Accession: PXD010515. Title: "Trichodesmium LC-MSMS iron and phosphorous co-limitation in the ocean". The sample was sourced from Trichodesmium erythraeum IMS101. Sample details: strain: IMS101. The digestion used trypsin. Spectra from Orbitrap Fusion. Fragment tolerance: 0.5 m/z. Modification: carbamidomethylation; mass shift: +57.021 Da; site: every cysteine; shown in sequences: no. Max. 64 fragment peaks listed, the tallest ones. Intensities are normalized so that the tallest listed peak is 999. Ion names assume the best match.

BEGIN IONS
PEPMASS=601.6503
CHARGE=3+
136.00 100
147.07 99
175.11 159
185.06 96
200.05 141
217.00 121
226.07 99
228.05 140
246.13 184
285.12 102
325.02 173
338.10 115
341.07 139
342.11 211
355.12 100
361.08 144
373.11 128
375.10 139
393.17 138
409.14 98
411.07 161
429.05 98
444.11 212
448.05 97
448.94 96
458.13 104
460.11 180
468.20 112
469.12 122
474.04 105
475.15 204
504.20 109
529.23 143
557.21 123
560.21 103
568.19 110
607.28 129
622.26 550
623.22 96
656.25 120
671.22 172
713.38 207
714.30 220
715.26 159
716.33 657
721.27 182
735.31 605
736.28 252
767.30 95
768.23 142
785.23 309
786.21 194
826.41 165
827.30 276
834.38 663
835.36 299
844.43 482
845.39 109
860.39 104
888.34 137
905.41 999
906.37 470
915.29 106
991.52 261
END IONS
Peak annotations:
mz,ion
175.11,y1
338.10,y2
475.15,y3
622.26,y4
735.31,y5
834.38,y6
905.41,y7
716.33,y12 2+
373.11,b3
444.11,b4
557.21,b5
671.22,b6
785.23,b7
393.17,b7 2+
458.13,y3-NH3
767.30,b7-H2O
217.00,a2
529.23,a5
136.00,imm(Y)
623.22,y4 isotope
736.28,y5 isotope
786.21,b7 isotope
835.36,y6 isotope
906.37,y7 isotope
Interpretation: M[+15.9949]PQALNNIAVIFHYR
Estimated confidence: confident, 99%
Not ruled out: none
Modified residues: oxidation on M1 | Chemical formula: C82H127N23O21S | Calculated monoisotopic mass: 1801.9298 Da | Precursor mass error: -0.4 ppm | Explained intensity: 54% | Bond coverage: 12 of 14 | Precursor neutral mass: 1801.929 Da | Stretches of unproven order: M1-Q3